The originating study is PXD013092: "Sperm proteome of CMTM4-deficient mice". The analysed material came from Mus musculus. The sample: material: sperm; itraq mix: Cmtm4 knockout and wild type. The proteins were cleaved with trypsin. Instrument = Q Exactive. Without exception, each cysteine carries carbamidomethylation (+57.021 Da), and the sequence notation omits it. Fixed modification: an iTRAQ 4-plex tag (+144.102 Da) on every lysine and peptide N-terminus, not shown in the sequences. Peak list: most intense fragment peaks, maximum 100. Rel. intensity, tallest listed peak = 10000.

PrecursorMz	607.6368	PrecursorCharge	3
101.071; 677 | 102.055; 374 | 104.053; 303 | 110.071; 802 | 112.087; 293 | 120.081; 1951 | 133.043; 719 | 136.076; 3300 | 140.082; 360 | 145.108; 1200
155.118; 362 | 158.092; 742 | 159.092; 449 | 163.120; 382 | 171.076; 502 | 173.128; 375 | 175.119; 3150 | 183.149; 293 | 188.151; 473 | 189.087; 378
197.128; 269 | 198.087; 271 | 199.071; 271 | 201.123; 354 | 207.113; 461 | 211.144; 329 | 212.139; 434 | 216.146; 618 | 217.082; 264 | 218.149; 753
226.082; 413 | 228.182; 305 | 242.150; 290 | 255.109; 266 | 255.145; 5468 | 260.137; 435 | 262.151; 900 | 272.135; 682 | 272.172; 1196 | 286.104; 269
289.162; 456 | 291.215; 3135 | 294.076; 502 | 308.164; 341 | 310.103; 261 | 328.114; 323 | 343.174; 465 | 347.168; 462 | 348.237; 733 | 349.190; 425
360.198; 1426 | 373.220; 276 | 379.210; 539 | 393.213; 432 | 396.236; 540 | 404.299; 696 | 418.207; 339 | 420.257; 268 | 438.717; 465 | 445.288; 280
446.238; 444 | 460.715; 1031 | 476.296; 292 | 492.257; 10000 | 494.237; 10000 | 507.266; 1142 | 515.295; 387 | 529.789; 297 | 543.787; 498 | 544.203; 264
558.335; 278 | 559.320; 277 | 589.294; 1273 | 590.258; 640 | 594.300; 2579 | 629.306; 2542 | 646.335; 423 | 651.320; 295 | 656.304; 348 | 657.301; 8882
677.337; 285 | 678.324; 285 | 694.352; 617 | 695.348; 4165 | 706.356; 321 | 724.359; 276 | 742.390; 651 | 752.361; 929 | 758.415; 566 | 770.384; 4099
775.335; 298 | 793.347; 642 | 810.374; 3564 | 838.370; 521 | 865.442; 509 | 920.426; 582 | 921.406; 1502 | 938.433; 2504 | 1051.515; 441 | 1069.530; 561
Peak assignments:
| m/z | ion |
|---|---|
| 101.071 | immonium Q |
| 112.087 | immonium R-NH3 |
| 120.081 | immonium F |
| 136.076 | immonium Y |
| 145.108 | intact tag |
| 158.092 | y1-NH3 |
| 171.076 | int. TS-H2O |
| 175.119 | y1 |
| 188.151 | a1 |
| 189.087 | int. TS |
| 199.071 | int. N[Deamidated]T-H2O |
| 216.146 | b1 |
| 217.082 | int. N[Deamidated]T |
| 242.150 | int. IQ |
| 272.135 | y2-NH3 |
| 289.162 | y2 |
| 343.174 | y3-NH3 |
| 360.198 | y3 |
| 379.210 | b2 |
| 460.715 | y8-H2O 2+ |
| 494.237 | b3 |
| 507.266 | y4 |
| 594.300 | y5 |
| 629.306 | a4 |
| 657.301 | b4 |
| 677.337 | y6-H2O |
| 678.324 | y6-NH3 |
| 695.348 | y6 |
| 742.390 | a5 |
| 770.384 | b5 |
| 793.347 | y7-NH3 |
| 810.374 | y7 |
| 920.426 | y8-H2O |
| 921.406 | y8-NH3 |
| 938.433 | y8 |
| 1051.515 | y9 |
Proposed peptide: AYDYLIQN[Deamidated]TSFANR
ID confidence: 99%
Mods: deamidation on N8
Chemical formula: C79[13C]3H121N20[15N]O26
Theoretical neutral mass: 1819.8863 Da
Share of listed intensity explained: 57%
Precursor neutral mass: 1819.889 Da
Order not fixed by the main ion series: none